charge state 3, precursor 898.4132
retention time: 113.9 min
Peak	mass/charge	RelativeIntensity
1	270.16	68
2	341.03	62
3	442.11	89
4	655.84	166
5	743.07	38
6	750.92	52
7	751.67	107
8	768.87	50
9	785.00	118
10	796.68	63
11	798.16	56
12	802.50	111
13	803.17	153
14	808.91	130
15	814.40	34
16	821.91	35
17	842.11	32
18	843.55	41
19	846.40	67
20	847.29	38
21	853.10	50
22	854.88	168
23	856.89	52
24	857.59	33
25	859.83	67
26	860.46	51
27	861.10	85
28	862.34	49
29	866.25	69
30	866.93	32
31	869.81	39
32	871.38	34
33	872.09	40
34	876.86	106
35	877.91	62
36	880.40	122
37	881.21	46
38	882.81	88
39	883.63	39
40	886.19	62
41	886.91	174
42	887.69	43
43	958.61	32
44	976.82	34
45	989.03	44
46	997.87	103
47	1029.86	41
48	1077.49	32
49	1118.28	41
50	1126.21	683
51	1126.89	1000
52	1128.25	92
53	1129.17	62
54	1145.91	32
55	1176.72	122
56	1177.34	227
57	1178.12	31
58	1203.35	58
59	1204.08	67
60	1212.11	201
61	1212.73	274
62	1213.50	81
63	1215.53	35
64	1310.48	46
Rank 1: (ac)-AGVATPC(cam)ANGC(cam)GPGAPSEAEVLHLC(cam)R (confidence 90%)
Mods: acetylation on the N-terminus, carbamidomethylation on C7, carbamidomethylation on C11 and carbamidomethylation on C25
Monoisotopic mass: 2692.2156 Da
Matched intensity: 40%
Precursor neutral mass: 2692.218 Da
Order not fixed by the main ion series: G2-V3, P6-C7, A8-G10, C11-A15, P16-R26
Ions assigned:
1310.48 → y(11)
655.84 → y(11)++
876.86 → y(16)++
997.87 → y(19)++
1126.89 → y(21)++
751.67 → y(21)+++
1177.34 → y(22)++
1212.73 → y(23)++
808.91 → y(23)+++
861.10 → y(25)+++
270.16 → b(3)
341.03 → b(4)
442.11 → b(5)
866.25 → b(9)-H2O

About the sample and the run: Organisms in this study: Homo sapiens and Mus musculus. Conditions of this sample: material: hippocampus; tmt channels: Ubqln2 knockout and wild type littermates mixed; method: TMT10-plex SPS-MS3, Orbitrap Fusion; fraction: 5. The enzyme used for digestion was trypsin. Frag. method: CID. Low-resolution MS/MS; allow 0.5 m/z on fragment masses.